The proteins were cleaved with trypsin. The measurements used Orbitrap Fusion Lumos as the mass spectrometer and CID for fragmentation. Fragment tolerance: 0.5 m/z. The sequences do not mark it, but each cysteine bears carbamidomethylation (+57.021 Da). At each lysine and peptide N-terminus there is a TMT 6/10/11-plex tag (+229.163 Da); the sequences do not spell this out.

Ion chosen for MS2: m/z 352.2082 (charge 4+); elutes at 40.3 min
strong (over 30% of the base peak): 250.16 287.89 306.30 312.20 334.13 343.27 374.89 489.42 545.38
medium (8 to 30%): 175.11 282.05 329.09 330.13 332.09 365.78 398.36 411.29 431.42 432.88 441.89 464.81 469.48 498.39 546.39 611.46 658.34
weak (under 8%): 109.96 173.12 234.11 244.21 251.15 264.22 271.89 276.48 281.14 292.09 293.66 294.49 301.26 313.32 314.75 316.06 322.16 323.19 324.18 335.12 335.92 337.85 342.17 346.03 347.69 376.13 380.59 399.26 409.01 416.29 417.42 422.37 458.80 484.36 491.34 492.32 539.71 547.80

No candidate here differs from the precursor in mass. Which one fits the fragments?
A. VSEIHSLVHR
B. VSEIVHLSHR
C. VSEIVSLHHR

(A)
Matched b and y ions: 18 for A, 14 for B and 14 for C.

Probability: 99%
Peak assignments:
175.11: y1
250.16: y6+++
287.89: y7+++
301.26: a1
306.30: y5++
312.20: y2
329.09: b1
374.89: y6++
398.36: b5++ or b2-H2O
411.29: y3
416.29: b2
431.42: y7++
432.88: b6-H2O++
441.89: b6++
489.42: b7-H2O++
498.39: b7++
545.38: b3
546.39: b3 13C
611.46: y5
658.34: b4